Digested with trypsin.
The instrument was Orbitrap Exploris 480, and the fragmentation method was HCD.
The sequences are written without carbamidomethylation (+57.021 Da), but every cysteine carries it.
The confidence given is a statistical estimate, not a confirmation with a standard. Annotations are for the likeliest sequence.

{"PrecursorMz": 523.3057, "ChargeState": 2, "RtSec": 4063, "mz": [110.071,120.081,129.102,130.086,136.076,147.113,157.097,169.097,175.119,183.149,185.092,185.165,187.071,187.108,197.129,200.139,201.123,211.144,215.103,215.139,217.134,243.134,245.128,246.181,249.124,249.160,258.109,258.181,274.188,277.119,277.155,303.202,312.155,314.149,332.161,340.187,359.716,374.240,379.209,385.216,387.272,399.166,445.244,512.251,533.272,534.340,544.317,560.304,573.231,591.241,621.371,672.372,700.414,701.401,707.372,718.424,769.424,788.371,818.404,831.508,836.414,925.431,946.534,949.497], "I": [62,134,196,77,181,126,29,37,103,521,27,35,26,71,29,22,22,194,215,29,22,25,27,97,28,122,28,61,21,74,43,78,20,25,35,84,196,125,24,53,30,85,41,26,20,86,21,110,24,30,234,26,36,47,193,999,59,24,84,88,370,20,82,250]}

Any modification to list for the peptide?
No, nothing to report.

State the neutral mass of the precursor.
A neutral mass of 1044.597 Da follows from (m/z − 1.00728) × 2.

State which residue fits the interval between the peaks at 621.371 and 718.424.
Observed 97.053, residue mass 97.053, matched to proline (P).

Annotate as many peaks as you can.
120.081 is immonium F, 175.119 is y1, 187.108 is a2, 215.103 is b2, 274.188 is y2, 314.149 is internal-PSF-H2O, 332.161 is internal-PSF, 359.716 is y6^2, 387.272 is y3, 445.244 is internal-IPSF, 534.340 is y4, 544.317 is internal-PSFLV, 621.371 is y5, 700.414 is y6-H2O, 701.401 is y6-NH3, 718.424 is y6, 831.508 is y7, 946.534 is y8

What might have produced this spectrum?
VDIPSFLVR (0.99)

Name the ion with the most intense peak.
Assignment for m/z 718.424: y6, i.e. the last 6 residues (PSFLVR), charge 1+.